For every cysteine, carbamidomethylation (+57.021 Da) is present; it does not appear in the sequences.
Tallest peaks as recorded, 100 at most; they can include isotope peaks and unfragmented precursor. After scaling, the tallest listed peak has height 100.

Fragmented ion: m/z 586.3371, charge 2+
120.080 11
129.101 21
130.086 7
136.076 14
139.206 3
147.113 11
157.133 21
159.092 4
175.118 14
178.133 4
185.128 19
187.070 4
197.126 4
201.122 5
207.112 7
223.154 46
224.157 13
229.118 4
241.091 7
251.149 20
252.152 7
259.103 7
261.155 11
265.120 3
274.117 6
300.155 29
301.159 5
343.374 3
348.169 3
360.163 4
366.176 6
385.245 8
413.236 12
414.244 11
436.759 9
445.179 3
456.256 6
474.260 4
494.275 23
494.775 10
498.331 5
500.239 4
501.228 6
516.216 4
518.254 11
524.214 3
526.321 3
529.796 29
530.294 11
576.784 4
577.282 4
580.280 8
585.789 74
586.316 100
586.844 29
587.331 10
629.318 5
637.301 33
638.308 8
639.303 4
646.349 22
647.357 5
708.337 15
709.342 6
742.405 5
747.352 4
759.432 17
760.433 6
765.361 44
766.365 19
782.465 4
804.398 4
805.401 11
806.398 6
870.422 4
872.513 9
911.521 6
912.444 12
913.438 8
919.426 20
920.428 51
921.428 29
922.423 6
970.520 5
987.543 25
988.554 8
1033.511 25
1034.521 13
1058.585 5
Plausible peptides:
1. LADLLKQENK, probability 99%
Mods: none | Calculated monoisotopic mass: 1170.6608 Da | Precursor error: -1.0 ppm | Bond coverage: 9 of 9 | Protein: UDP-Glucose Glycoprotein glucosylTransferase (uggt-1, Q9GPA0) | Protein positions: 371-380 | Taxon: Caenorhabditis elegans | Neutral mass: 1170.660 Da | Order taken from the database: none
Fragment ions: b3 300.16; y9²⁺ 529.80; y8 987.54; y8²⁺ 494.28; y5 646.35; y1-H2O 129.10; a2 157.13; b2 185.13; y6 759.43; b4 413.24; y4 518.25; y2 261.16; y9²⁺ iso1 530.29; y1 147.11; y8²⁺ iso1 494.78; y7 872.51; y7²⁺ 436.76; a4 385.25; y8 iso1 988.55; y1-NH3 130.09; y6 iso1 760.43; b8²⁺ 456.26; b8 911.52; y4-NH3 501.23; b3 iso1 301.16; y5 iso1 647.36; y9 1058.59; y6-NH3 742.41; y8-NH3 970.52; y5-NH3 629.32; y4-H2O 500.24; b7 782.47; b5 526.32

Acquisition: The sample was taken from Caenorhabditis elegans. Peptides were generated by digestion with trypsin. For these measurements the instrument was Orbitrap Exploris 480 and fragmentation was done by HCD.